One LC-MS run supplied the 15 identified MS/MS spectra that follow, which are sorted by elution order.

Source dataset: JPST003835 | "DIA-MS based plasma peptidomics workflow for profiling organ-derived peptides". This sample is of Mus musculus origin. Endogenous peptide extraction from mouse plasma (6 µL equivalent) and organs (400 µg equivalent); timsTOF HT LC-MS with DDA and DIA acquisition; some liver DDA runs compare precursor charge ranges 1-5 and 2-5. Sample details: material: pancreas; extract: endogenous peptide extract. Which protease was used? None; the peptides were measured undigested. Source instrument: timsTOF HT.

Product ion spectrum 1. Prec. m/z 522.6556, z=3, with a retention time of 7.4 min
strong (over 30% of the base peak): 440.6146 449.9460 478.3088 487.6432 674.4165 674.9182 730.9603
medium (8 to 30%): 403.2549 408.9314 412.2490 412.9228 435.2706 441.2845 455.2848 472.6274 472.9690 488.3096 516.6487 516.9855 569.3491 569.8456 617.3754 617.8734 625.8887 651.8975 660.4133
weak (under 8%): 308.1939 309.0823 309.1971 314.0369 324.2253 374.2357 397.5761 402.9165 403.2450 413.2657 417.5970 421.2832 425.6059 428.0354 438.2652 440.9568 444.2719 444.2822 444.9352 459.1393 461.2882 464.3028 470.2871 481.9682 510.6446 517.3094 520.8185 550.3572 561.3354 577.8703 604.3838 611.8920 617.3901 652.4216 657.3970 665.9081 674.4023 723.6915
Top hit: AIRKKSNKNPPLLS
Match confidence: 0.90
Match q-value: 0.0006
Peak labels:
| m/z | ion |
|---|---|
| 421.2832 | internal PPLL |
| 455.2848 | b(8)-17^2+ |
| 516.6487 | prec-18^3+ |
| 516.9855 | prec-17^3+ |
| 520.8185 | b(9)^2+ |
| 569.3491 | b(10)^2+ |
| 569.8456 | b(10)^2+ isotope |
| 617.8734 | b(11)^2+ |
| 665.9081 | b(12)-17^2+ |
| 674.4165 | b(12)^2+ |
| 674.9182 | b(12)^2+ isotope |
| 730.9603 | b(13)^2+ |

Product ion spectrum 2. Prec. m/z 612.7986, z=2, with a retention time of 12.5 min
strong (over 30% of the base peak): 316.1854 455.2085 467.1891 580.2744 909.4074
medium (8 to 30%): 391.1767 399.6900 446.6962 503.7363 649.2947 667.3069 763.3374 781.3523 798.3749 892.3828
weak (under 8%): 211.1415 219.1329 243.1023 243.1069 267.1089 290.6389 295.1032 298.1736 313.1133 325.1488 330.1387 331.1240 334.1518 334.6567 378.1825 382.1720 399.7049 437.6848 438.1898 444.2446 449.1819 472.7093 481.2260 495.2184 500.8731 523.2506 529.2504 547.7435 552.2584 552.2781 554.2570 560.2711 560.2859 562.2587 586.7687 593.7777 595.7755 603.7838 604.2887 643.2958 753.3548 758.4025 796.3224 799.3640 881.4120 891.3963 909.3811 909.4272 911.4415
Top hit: HEAEISNQPLS
Match confidence: 0.99
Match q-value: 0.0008
Peak labels:
| m/z | ion |
|---|---|
| 219.1329 | y(2) |
| 243.1069 | internal NQ |
| 267.1089 | b(2) |
| 290.6389 | b(5)^2+ |
| 298.1736 | y(3)-18 |
| 316.1854 | y(3) |
| 325.1488 | b(6)-18^2+ |
| 330.1387 | internal SNQ |
| 334.1518 | b(6)^2+ |
| 382.1720 | b(7)-18^2+ |
| 391.1767 | b(7)^2+ |
| 444.2446 | y(4) |
| 446.6962 | b(8)-17^2+ |
| 449.1819 | b(4)-18 |
| 455.2085 | b(8)^2+ |
| 467.1891 | b(4) |
| 495.2184 | b(9)-17^2+ |
| 503.7363 | b(9)^2+ |
| 552.2781 | a(5) |
| 560.2711 | b(10)^2+ |
| 562.2587 | b(5)-18 |
| 580.2744 | b(5) |
| 603.7838 | prec-18^2+ |
| 604.2887 | prec-17^2+ |
| 649.2947 | b(6)-18 |
| 667.3069 | b(6) |
| 753.3548 | a(7) |
| 758.4025 | y(7) |
| 763.3374 | b(7)-18 |
| 781.3523 | b(7) |
| 881.4120 | a(8) |
| 891.3963 | b(8)-18 |
| 892.3828 | b(8)-17 |
| 909.4074 | b(8) |

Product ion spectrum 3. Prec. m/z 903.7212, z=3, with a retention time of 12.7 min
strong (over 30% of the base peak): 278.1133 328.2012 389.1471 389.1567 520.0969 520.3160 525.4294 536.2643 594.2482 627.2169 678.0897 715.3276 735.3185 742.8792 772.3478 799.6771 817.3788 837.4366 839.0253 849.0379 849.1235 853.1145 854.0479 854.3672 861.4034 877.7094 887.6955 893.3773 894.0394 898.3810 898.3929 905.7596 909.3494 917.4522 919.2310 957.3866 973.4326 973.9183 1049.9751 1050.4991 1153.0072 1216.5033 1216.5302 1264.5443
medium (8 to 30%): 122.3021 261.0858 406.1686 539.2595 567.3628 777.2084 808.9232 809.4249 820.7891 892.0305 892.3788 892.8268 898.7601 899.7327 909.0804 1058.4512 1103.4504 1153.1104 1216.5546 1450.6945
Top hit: RLRTQDDGEDENNTWNGNSTQQM
Match confidence: 0.90
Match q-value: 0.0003
Peak labels:
| m/z | ion |
|---|---|
| 261.0858 | y(2)-17 |
| 278.1133 | y(2) |
| 328.2012 | b(5)^2+ |
| 389.1471 | y(3)-17 |
| 406.1686 | y(3) |
| 536.2643 | b(9)^2+ |
| 594.2482 | y(5) |
| 715.3276 | b(12)^2+ |
| 772.3478 | b(13)^2+ |
| 1058.4512 | b(18)^2+ |
| 1216.5302 | b(21)^2+ |

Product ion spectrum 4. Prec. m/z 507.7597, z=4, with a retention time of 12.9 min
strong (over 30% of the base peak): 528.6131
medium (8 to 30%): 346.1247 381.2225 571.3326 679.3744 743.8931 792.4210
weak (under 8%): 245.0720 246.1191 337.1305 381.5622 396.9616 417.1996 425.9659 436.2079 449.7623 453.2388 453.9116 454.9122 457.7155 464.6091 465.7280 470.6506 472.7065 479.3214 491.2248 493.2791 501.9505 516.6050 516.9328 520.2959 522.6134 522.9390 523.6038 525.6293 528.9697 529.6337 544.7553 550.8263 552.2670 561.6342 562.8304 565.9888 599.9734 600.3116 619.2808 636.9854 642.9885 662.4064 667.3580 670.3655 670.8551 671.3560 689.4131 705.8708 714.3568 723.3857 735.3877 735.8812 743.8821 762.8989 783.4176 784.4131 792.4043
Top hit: TEDVPETDARVVGGAEARR
Match confidence: 0.90
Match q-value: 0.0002
Peak labels:
| m/z | ion |
|---|---|
| 346.1247 | b(3) |
| 381.2225 | y(11)^3+ |
| 528.6131 | y(15)^3+ |
| 561.6342 | y(16)^3+ |
| 571.3326 | y(11)^2+ |
| 599.9734 | y(17)^3+ |
| 600.3116 | y(17)^3+ isotope |
| 642.9885 | y(18)^3+ |
| 670.3655 | y(13)-18^2+ |
| 670.8551 | y(13)-17^2+ |
| 679.3744 | y(13)^2+ |
| 735.3877 | y(14)-17^2+ |
| 743.8931 | y(14)^2+ |
| 783.4176 | y(15)-18^2+ |
| 792.4210 | y(15)^2+ |

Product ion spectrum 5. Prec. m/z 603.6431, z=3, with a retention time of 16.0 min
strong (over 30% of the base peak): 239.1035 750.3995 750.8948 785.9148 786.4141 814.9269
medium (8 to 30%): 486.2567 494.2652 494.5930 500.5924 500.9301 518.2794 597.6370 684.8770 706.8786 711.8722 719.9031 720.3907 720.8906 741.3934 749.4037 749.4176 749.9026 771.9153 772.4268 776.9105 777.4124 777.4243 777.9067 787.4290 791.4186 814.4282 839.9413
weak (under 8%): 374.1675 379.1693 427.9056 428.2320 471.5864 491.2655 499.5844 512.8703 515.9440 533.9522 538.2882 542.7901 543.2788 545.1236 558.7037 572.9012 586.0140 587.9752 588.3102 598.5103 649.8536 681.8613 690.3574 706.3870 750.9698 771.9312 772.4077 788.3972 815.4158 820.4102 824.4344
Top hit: MPAKEKRGWTLNSAGY
Match confidence: 0.90
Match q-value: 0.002
Peak labels:
| m/z | ion |
|---|---|
| 239.1035 | y(2) |
| 428.2320 | b(4) |
| 542.7901 | b(9)^2+ |
| 597.6370 | prec-18^3+ |
| 649.8536 | b(11)^2+ |
| 706.8786 | b(12)^2+ |
| 741.3934 | b(13)-18^2+ |
| 750.3995 | b(13)^2+ |
| 750.8948 | b(13)^2+ isotope |
| 776.9105 | b(14)-18^2+ |
| 777.4124 | b(14)-17^2+ |
| 785.9148 | b(14)^2+ |
| 786.4141 | b(14)^2+ isotope |
| 814.4282 | b(15)^2+ |
| 824.4344 | b(7)-17 |

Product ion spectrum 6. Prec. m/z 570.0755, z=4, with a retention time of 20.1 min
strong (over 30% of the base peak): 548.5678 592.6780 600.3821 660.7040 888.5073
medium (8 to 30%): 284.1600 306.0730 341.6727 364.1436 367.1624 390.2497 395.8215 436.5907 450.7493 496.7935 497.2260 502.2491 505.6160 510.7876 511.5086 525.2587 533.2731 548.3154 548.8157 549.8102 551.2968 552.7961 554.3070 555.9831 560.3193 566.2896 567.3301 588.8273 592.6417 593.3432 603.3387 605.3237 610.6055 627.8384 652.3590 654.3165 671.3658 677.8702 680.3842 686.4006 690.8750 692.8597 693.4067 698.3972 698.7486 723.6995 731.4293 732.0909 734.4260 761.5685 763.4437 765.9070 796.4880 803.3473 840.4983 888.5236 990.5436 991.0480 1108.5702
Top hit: SPIGFPHKRPHFLYPKSRL
Match confidence: 0.90
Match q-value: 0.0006
Peak labels:
| m/z | ion |
|---|---|
| 505.6160 | b(13)^3+ |
| 510.7876 | b(9)^2+ |
| 548.3154 | y(18)^4+ |
| 548.5678 | y(18)^4+ isotope |
| 548.8157 | y(18)^4+ 2nd isotope |
| 560.3193 | y(13)^3+ |
| 592.6780 | y(14)^3+ |
| 600.3821 | y(5) |
| 627.8384 | b(11)^2+ |
| 660.7040 | y(16)^3+ |
| 692.8597 | b(12)-17^2+ |
| 698.3972 | y(17)^3+ |
| 763.4437 | y(6) |
| 888.5073 | y(14)^2+ |
| 990.5436 | y(16)^2+ |
| 991.0480 | y(16)^2+ isotope |

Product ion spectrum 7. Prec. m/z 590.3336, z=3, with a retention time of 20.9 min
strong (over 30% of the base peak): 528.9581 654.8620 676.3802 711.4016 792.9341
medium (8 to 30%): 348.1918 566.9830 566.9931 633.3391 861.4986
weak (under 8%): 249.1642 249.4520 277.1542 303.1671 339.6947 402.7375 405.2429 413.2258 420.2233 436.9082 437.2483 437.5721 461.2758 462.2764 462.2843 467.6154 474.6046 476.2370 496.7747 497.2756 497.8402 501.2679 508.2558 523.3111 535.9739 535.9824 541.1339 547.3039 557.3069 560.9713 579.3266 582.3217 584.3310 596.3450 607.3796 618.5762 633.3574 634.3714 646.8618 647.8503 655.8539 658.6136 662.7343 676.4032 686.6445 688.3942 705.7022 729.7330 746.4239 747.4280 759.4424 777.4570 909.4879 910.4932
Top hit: ALYIKSTMGKPQRLY
Match confidence: 0.99
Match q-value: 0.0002
Peak labels:
| m/z | ion |
|---|---|
| 277.1542 | y(2)-18 |
| 348.1918 | b(3) |
| 402.7375 | y(6)^2+ |
| 461.2758 | b(4) |
| 474.6046 | y(12)^3+ |
| 496.7747 | y(8)^2+ |
| 497.2756 | y(8)^2+ isotope |
| 528.9581 | y(13)^3+ |
| 547.3039 | b(10)^2+ |
| 579.3266 | y(4) |
| 584.3310 | prec-18^3+ |
| 654.8620 | y(11)^2+ |
| 676.3802 | y(5) |
| 676.4032 | b(6) |
| 711.4016 | y(12)^2+ |
| 759.4424 | b(7)-18 |
| 777.4570 | b(7) |
| 792.9341 | y(13)^2+ |
| 861.4986 | y(7) |

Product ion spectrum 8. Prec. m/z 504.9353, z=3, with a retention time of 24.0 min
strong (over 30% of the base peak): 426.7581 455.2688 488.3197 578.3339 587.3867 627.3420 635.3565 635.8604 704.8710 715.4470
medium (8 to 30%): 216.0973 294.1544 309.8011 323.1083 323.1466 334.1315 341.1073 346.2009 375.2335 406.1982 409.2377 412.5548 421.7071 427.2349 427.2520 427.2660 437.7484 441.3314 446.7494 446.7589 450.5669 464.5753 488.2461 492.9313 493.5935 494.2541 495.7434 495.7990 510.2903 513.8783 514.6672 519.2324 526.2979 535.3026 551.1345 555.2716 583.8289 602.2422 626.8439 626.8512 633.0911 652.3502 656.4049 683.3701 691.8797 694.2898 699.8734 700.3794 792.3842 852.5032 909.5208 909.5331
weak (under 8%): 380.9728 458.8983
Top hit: NENFVGHQVLRIS
Match confidence: 0.99
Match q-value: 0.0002
Peak labels:
| m/z | ion |
|---|---|
| 216.0973 | a(2) |
| 294.1544 | internal VGH |
| 323.1466 | internal GHQ |
| 341.1073 | b(3)-17 |
| 375.2335 | y(3) |
| 426.7581 | y(7)^2+ |
| 446.7494 | y(8)-17^2+ |
| 455.2688 | y(8)^2+ |
| 488.3197 | y(4) |
| 495.7990 | y(9)-18^2+ |
| 578.3339 | y(10)^2+ |
| 587.3867 | y(5) |
| 626.8439 | y(11)-17^2+ |
| 635.3565 | y(11)^2+ |
| 699.8734 | y(12)^2+ |
| 700.3794 | y(12)^2+ isotope |
| 715.4470 | y(6) |
| 852.5032 | y(7) |
| 909.5208 | y(8) |

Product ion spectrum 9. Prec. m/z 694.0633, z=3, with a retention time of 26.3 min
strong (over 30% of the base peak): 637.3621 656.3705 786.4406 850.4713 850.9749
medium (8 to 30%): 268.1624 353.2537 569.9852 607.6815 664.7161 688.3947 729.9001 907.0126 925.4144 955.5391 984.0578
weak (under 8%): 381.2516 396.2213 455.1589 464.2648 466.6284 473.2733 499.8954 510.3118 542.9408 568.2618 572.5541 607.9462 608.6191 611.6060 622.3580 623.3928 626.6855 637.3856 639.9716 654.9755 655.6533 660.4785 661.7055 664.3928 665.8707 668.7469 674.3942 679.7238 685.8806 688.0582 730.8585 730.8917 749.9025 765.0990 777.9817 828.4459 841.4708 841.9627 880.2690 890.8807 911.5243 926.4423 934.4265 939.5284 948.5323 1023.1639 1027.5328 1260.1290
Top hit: LGPIQLQSPSKEKRSLDLA
Match confidence: 0.99
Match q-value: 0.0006
Peak labels:
| m/z | ion |
|---|---|
| 268.1624 | b(3) |
| 353.2537 | a(4) |
| 381.2516 | b(4) |
| 396.2213 | internal GPIQ |
| 473.2733 | internal SKEK |
| 622.3580 | y(11)^2+ |
| 637.3621 | y(17)^3+ |
| 656.3705 | y(6)-18 |
| 665.8707 | y(12)^2+ |
| 688.0582 | prec-18^3+ |
| 688.3947 | prec-17^3+ |
| 729.9001 | y(13)^2+ |
| 786.4406 | y(14)^2+ |
| 841.4708 | y(15)-18^2+ |
| 841.9627 | y(15)-17^2+ |
| 850.4713 | y(15)^2+ |
| 850.9749 | y(15)^2+ isotope |
| 907.0126 | y(16)^2+ |
| 939.5284 | b(17)^2+ |
| 955.5391 | y(17)^2+ |
| 984.0578 | y(18)^2+ |

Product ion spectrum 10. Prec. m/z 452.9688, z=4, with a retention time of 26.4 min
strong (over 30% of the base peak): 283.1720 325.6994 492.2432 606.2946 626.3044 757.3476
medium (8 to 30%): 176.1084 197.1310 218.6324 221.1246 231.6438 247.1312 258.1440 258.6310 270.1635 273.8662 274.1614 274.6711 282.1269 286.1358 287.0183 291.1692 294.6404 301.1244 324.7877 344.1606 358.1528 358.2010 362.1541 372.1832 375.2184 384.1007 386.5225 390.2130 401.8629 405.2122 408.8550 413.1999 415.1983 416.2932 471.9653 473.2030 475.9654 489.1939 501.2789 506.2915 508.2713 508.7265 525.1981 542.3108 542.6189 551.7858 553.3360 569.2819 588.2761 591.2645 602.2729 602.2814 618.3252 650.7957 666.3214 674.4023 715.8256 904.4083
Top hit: SFKENPTTFMGHYLH
Match confidence: 0.90
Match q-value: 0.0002
Peak labels:
| m/z | ion |
|---|---|
| 294.6404 | b(5)-18^2+ |
| 358.1528 | internal GHY |
| 401.8629 | y(10)^3+ |
| 405.2122 | internal FKE |
| 489.1939 | internal MGHY |
| 492.2432 | b(4) |
| 569.2819 | y(4) |
| 588.2761 | b(5)-18 |
| 602.2814 | y(10)^2+ |
| 606.2946 | b(5) |
| 626.3044 | y(5) |
| 650.7957 | y(11)-17^2+ |
| 757.3476 | y(6) |
| 904.4083 | y(7) |

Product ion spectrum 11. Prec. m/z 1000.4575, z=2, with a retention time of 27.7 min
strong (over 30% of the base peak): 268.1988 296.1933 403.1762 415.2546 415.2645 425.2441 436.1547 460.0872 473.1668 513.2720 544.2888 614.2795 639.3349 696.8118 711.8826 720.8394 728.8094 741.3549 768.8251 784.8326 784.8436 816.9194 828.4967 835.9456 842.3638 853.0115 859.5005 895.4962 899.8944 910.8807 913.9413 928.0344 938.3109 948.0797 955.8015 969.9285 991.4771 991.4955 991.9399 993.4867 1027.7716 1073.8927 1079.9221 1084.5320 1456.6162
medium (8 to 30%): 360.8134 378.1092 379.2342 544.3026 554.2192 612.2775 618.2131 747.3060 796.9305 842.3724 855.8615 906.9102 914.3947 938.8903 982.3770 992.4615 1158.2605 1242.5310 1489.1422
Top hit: (+42.01)-MEGEEKPAQEADVEPVVT
Match confidence: 0.90
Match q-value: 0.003
Peak labels:
| m/z | ion |
|---|---|
| 415.2546 | y(4) |
| 544.3026 | y(5) |
| 618.2131 | b(5) |
| 728.8094 | b(13)^2+ |
| 784.8326 | b(14)-17^2+ |
| 913.9413 | y(17)^2+ |
| 914.3947 | b(8) |
| 991.9399 | prec-17^2+ |
| 1242.5310 | b(11) |
| 1456.6162 | b(13) |

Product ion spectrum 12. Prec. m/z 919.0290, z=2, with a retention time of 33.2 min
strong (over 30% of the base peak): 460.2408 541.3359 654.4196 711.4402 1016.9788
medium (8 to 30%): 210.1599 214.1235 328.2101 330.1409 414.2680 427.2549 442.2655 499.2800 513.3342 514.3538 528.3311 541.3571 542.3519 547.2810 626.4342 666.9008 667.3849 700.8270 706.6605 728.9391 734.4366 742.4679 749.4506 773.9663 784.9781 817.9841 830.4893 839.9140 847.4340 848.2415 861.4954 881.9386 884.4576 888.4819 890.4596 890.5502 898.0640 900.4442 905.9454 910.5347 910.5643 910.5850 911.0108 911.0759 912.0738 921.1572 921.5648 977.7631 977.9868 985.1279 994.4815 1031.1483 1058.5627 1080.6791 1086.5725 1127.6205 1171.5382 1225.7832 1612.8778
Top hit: KVDVVLGPIQLQSPSKE
Match confidence: 0.90
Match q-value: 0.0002
Peak labels:
| m/z | ion |
|---|---|
| 210.1599 | b(2)-18 |
| 427.2549 | internal DVVL |
| 442.2655 | b(4) |
| 460.2408 | y(4) |
| 541.3359 | b(5) |
| 654.4196 | b(6) |
| 711.4402 | b(7) |

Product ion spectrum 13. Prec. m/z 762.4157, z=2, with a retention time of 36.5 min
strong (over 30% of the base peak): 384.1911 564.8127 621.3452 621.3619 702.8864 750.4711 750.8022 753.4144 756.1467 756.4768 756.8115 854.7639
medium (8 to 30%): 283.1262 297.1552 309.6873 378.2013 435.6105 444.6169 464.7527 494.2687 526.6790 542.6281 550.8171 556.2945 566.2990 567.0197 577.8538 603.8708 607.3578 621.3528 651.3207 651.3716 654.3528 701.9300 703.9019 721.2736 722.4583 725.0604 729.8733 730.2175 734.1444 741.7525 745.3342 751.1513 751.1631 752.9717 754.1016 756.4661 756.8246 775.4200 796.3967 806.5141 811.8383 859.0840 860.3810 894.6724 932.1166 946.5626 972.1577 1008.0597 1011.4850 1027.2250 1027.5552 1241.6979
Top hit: SPAQINTRFLLYT
Match confidence: 0.90
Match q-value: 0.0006
Peak labels:
| m/z | ion |
|---|---|
| 283.1262 | y(2) |
| 297.1552 | internal PAQ |
| 378.2013 | y(3)-18 |
| 384.1911 | b(4) |
| 556.2945 | b(10)-17^2+ |
| 564.8127 | b(10)^2+ |
| 621.3528 | b(11)^2+ |
| 702.8864 | b(12)^2+ |
| 753.4144 | prec-18^2+ |
| 1027.5552 | y(8) |
| 1241.6979 | b(11) |

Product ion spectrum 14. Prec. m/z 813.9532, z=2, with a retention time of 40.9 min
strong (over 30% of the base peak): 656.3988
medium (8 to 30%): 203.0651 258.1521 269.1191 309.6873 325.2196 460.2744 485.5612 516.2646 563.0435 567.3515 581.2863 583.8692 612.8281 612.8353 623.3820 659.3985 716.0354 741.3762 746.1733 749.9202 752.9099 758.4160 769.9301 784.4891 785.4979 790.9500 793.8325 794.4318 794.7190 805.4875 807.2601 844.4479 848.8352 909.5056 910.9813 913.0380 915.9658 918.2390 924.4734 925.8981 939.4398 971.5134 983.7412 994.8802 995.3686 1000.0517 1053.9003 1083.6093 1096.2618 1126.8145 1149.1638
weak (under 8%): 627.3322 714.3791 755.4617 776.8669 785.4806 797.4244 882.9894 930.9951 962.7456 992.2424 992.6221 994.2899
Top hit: LSLSDLNEVPVKELA
Match confidence: 0.90
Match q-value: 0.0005
Peak labels:
| m/z | ion |
|---|---|
| 325.2196 | internal PVK |
| 460.2744 | y(4) |
| 516.2646 | b(5) |
| 567.3515 | internal PVKEL |
| 656.3988 | y(6) |
| 755.4617 | y(7) |
| 971.5134 | b(9) |

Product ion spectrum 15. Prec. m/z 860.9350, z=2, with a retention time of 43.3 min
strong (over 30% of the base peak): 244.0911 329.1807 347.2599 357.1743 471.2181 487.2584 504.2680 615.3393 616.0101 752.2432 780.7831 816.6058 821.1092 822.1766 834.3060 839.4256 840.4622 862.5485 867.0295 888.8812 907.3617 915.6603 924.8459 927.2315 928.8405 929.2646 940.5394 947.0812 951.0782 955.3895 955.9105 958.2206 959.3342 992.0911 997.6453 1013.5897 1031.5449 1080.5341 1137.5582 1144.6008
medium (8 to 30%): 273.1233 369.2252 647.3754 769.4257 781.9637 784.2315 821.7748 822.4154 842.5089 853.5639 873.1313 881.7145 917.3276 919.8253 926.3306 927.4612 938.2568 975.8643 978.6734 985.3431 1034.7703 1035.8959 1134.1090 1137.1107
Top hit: DQINIGNAMFIEKDL
Match confidence: 0.90
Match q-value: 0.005
Peak labels:
| m/z | ion |
|---|---|
| 244.0911 | b(2) |
| 329.1807 | a(3) |
| 357.1743 | b(3) |
| 471.2181 | b(4) |
| 504.2680 | y(4) |
| 1080.5341 | y(9) |
| 1137.5582 | y(10) |